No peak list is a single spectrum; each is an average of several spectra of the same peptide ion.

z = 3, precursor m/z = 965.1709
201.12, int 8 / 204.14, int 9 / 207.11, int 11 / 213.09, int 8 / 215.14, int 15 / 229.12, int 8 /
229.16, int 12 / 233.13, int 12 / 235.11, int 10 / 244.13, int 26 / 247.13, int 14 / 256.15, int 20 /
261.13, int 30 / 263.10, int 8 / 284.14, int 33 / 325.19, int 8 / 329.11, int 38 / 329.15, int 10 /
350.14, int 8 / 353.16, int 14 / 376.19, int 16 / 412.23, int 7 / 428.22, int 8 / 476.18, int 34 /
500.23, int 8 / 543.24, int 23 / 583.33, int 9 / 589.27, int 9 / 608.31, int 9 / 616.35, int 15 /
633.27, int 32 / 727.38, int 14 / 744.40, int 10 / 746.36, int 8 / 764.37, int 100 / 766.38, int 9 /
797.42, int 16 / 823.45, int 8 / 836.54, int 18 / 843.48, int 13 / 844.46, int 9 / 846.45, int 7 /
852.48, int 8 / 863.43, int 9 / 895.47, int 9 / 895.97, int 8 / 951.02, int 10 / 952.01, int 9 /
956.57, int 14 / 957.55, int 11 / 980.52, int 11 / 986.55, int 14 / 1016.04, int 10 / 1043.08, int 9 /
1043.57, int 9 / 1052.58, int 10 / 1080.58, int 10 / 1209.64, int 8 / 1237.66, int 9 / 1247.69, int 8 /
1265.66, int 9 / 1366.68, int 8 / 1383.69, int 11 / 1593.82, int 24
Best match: VN(deam)NVDPAKLQESSPLPVLGAVPWSFDL [weak]; alternatively VNN(deam)VDPAKLQESSPLPVLGAVPWSFDL [weak]
Too few site-determining ions to place the modification firmly.
Protein's organism: Escherichia coli
Ion assignments under the best match: 229.12 = y2-H2O; 247.13 = y2; 325.19 = internal-GAVP; 329.15 = b3; 350.14 = internal-SFD; 376.19 = y3-H2O; 412.23 = internal-DPAK; 428.22 = b4; 543.24 = b5; 633.27 = internal-PWSFD; 746.36 = y6-H2O; 764.37 = y6; 797.42 = b15(2+); 863.43 = y7; 895.47 = b17(2+); 895.97 = b17(2+) isotope; 952.01 = b18(2+); 980.52 = b19(2+); 1016.04 = b20(2+); 1052.58 = a10; 1080.58 = b10; 1209.64 = b11; 1366.68 = b13-NH3; 1383.69 = b13; 1593.82 = b15

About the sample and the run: The sample was taken from Escherichia coli. Tandem mass spectra were obtained by HCD.